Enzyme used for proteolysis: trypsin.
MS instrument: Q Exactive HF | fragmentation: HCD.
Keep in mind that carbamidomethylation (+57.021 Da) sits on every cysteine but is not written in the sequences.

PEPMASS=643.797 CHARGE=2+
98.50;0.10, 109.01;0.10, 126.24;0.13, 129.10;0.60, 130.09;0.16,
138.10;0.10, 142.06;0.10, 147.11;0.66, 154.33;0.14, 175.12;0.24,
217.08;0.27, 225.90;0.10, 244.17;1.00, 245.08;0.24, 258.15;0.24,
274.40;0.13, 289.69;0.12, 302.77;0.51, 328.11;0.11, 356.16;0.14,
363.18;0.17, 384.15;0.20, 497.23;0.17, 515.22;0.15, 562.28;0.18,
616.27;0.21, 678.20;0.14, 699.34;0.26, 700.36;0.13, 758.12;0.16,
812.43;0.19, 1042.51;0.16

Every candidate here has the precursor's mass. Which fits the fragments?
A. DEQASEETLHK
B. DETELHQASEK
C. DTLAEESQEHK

Answer: B
Matched b and y ion counts: 3 for A, 7 for B and 2 for C.

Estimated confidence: 0.99
Labelled peaks:
147.11 y1
363.18 y3
562.28 y5
699.34 y6
812.43 y7
1042.51 y9
245.08 b2
129.10 y1-H2O
130.09 y1-NH3
258.15 y2-H2O
328.11 b3-H2O
217.08 a2